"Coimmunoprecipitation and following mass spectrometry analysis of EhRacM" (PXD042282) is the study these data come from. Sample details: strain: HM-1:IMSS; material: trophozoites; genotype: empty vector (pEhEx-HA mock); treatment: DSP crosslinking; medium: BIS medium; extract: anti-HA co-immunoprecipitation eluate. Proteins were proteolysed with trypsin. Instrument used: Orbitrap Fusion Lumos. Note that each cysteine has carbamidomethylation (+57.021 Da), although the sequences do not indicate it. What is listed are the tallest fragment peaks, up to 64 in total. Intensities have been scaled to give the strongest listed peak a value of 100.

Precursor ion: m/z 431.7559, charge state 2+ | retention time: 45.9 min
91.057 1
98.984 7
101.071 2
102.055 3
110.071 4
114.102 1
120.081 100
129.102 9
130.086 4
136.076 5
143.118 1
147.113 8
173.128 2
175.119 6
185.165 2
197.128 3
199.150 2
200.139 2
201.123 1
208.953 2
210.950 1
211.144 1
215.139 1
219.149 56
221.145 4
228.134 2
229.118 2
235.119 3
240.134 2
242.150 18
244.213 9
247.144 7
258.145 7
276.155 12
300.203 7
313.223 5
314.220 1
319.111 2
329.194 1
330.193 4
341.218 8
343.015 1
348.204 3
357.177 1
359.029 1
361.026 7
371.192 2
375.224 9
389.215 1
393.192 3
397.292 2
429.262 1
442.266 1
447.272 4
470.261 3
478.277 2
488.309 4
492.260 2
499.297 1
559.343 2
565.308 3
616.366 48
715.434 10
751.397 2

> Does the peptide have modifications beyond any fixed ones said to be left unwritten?
No modifications to list.

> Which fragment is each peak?
147.113 -> y1 +K | 276.155 -> y2 +E | 375.224 -> y3 +V | 488.309 -> y4 +L | 559.343 -> y5 +A | 616.366 -> y6 +G | 715.434 -> y7 +V | 247.144 -> b2 +FV | 129.102 -> y1-H2O | 130.086 -> y1-NH3 | 258.145 -> y2-H2O | 219.149 -> a2 | 201.123 -> int(VE-CO) | 228.134 -> int(VGA) | 229.118 -> int(VE) | 242.150 -> int(GAL) | 341.218 -> int(VGAL) | 102.055 -> imm(E) | 120.081 -> imm(F)

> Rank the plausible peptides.
1) FVGALVEK (99%)

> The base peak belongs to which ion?
The signal at m/z 120.081 is annotated imm(F): the immonium ion of phenylalanine.